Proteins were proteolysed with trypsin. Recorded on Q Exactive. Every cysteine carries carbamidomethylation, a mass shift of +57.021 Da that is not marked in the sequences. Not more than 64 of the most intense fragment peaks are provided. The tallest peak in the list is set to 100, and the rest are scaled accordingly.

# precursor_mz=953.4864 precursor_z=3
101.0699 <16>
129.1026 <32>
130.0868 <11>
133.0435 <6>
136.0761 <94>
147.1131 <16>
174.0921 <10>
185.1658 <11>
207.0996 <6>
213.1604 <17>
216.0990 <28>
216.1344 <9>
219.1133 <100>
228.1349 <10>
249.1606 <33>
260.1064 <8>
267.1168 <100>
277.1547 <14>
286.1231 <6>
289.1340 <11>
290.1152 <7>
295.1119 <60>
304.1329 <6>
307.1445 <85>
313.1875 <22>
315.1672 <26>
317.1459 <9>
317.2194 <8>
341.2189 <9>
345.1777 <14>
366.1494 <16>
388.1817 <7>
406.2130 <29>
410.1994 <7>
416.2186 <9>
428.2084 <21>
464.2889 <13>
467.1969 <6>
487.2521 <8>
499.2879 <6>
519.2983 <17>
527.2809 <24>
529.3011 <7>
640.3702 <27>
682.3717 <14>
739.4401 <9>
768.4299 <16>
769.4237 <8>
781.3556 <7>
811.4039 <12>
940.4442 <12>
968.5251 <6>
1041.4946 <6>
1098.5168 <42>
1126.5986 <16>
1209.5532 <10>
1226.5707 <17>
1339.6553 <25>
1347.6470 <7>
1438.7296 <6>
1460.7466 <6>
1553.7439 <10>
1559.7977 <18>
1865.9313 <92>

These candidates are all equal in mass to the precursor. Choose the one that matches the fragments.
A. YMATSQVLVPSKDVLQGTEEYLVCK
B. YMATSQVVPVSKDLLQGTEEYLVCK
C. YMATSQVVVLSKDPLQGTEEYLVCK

The answer is A.

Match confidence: very high, 99%
Labelled peaks: a2 = 267.1168; immonium Y = 136.0761; y16 = 1865.9313; y2 = 307.1445; b2 = 295.1119; y9 = 1098.5168; y1-H2O = 129.1026; y3 = 406.2130; internal SQ = 216.0990; internal PSKDVL = 640.3702; internal SQV = 315.1672; y11 = 1339.6553; internal PSKDV = 527.2809; internal PSK = 313.1875; internal VL = 213.1604; y4 = 519.2983; y10 = 1226.5707; y1 = 147.1131; b3 = 366.1494; immonium Q = 101.0699; y7 = 940.4442; y6 = 811.4039; y1-NH3 = 130.0868; internal VL-CO = 185.1658; y2-H2O = 289.1340; y10-NH3 = 1209.5532; y13 = 1553.7439; internal QV = 228.1349; internal QVL = 341.2189; internal TSQ = 317.1459; internal SK = 216.1344; internal VC = 260.1064; y2-NH3 = 290.1152; internal ATSQ = 388.1817; b7 = 781.3556; immonium C(cam) = 133.0435; y12 = 1438.7296; internal MAT = 304.1329; y8 = 1041.4946; internal MAT-H2O = 286.1231; b4 = 467.1969
Further peaks fit a co-eluting peptide: YIEDNFGTYNNIFGLK/2 at m/z 954.46, with b2 = 277.1547; y3 = 317.2194; y4 = 464.2889; y8 = 968.5251; y10 = 1126.5986